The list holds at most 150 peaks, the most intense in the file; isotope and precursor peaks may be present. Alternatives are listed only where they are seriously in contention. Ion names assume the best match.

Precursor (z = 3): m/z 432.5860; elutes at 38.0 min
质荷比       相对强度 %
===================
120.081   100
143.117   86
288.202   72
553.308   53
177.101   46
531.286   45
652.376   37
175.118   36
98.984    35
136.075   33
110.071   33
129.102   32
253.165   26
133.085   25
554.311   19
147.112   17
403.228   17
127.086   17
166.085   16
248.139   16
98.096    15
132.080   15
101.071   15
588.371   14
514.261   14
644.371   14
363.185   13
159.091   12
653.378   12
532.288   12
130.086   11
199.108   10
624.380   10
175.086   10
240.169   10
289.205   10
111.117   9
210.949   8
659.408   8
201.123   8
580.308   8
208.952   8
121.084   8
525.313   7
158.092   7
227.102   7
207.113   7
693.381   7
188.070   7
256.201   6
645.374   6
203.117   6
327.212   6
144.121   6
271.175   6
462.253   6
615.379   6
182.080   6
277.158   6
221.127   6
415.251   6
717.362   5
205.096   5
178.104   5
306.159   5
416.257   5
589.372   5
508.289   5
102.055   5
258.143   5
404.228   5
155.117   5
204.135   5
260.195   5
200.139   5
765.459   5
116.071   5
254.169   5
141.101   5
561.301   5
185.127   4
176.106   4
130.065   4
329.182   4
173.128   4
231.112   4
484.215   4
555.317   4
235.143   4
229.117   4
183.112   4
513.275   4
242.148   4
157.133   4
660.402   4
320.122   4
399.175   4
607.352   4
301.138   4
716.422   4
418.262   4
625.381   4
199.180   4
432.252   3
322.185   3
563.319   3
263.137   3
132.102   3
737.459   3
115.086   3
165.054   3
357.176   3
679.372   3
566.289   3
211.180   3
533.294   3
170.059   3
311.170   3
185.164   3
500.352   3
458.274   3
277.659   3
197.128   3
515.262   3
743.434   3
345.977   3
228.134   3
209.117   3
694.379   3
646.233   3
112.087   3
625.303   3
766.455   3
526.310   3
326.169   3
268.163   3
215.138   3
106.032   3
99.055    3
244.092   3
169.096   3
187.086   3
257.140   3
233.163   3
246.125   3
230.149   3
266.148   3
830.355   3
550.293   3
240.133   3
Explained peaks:
101.07	imm(Q)
102.06	imm(E)
112.09	imm(R-NH3)
143.12	a_1
144.12	a_1 M+1
158.09	y_1-NH3
175.12	y_1
257.14	y_4-H2O++
266.15	y_4++
271.18	y_2-NH3
277.16	b_4++
277.66	b_4++ M+1
288.20	y_2
289.21	y_2 M+1
326.17	internal-PEV
327.21	b_2
357.18	internal-LQD
403.23	y_3
404.23	y_3 M+1
513.28	y_4-H2O
514.26	y_4-NH3
515.26	y_4-NH3 M+1
525.31	a_4
531.29	y_4
532.29	y_4 M+1
533.29	y_4 M+2
553.31	b_4
554.31	b_4 M+1
555.32	b_4 M+2
563.32	y_9++
624.38	a_5
625.38	a_5 M+1
644.37	y_5
645.37	y_5 M+1
652.38	b_5
653.38	b_5 M+1
737.46	a_6
743.43	y_6
765.46	b_6
766.46	b_6 M+1
Proposed peptide: (cam)-LRPEVLQDLR, moderate, 80%

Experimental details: Recorded for this sample: material: lung. Protease for the digest: trypsin. Fragment ions were generated by HCD.